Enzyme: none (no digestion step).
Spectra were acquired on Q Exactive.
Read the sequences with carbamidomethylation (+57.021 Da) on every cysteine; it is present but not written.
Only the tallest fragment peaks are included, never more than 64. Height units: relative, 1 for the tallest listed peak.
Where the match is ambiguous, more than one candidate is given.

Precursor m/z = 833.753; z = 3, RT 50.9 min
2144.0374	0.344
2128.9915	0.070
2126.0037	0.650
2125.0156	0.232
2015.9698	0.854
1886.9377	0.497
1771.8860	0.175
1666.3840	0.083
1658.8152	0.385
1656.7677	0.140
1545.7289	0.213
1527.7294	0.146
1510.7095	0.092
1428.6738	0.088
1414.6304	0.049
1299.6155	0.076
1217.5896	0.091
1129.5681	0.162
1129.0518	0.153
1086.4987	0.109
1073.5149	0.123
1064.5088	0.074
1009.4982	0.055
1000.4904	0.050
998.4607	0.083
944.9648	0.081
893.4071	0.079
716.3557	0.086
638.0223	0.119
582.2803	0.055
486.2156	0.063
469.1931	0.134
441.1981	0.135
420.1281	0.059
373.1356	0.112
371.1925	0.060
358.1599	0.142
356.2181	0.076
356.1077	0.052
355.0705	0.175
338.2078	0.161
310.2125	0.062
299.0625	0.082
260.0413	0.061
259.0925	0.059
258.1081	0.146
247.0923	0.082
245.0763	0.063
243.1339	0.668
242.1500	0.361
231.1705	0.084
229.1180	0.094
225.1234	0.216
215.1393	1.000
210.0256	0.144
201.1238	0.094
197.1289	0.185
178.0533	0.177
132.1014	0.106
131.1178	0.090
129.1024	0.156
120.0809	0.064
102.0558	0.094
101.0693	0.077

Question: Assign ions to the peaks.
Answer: 215.1393: a2; 2015.9698: y17; 243.1339: b2; 2126.0037: y18-H2O; 1886.9377: y16; 1658.8152: y14; 242.1500: IQ internal; 2144.0374: y18; 225.1234: b2-H2O; 1545.7289: y13; 1771.8860: y15; 338.2078: b3-H2O; 1129.0518: y19 2+; 258.1081: QE internal; 1527.7294: y13-H2O; 358.1599: EDI internal; 373.1356: QED internal; 132.1014: y1; 201.1238: DI-CO internal; 229.1180: DI internal; 102.0558: a1; 1217.5896: y10; 231.1705: y2; 101.0693: imm(Q); 356.2181: b3; 245.0763: ED internal; 486.2156: IQED internal; 371.1925: IQE internal; 259.0925: EE internal

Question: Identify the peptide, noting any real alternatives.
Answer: {"EIIQEDILDNVNDKNEKEEVI": "confident, 99%"}

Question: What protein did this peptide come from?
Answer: Neurotensin/neuromedin N (Nts, Q9D3P9), residues 119 to 139.

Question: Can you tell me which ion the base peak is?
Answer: The ion observed at m/z 215.1393 is a2. It represents the first 2 residues (EI), charge 1+, minus CO.